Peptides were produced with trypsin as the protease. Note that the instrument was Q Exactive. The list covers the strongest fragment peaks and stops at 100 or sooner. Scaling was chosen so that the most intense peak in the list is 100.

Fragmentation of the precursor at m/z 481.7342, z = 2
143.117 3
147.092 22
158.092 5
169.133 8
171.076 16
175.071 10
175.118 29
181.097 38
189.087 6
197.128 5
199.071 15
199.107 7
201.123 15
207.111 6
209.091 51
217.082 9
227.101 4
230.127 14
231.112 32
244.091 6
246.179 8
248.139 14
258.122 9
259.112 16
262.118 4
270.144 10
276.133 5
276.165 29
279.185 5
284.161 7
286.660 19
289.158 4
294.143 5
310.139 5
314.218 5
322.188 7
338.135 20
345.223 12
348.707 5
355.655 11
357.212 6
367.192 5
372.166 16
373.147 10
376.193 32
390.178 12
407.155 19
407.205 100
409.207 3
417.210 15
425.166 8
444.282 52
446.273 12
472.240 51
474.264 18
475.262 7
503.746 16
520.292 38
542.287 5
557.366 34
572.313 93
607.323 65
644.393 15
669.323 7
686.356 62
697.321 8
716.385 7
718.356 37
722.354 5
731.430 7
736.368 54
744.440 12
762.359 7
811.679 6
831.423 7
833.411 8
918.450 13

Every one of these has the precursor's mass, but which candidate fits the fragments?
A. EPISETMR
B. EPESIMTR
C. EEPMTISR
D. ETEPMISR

Option B, EPESIMTR. How many b and y ions does each candidate match? 6 for A, 9 for B, 4 for C and 3 for D.

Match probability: 99%
Peak assignments:
ion	m/z
y1-NH3	158.092
y1	175.118
a2	199.107
b2-H2O	209.091
b2	227.101
y2	276.165
b3-H2O	338.135
y3-NH3	390.178
y3	407.205
y7++	417.210
b4-H2O	425.166
y4	520.292
y5	607.323
y6-H2O	718.356
y6	736.368
y7	833.411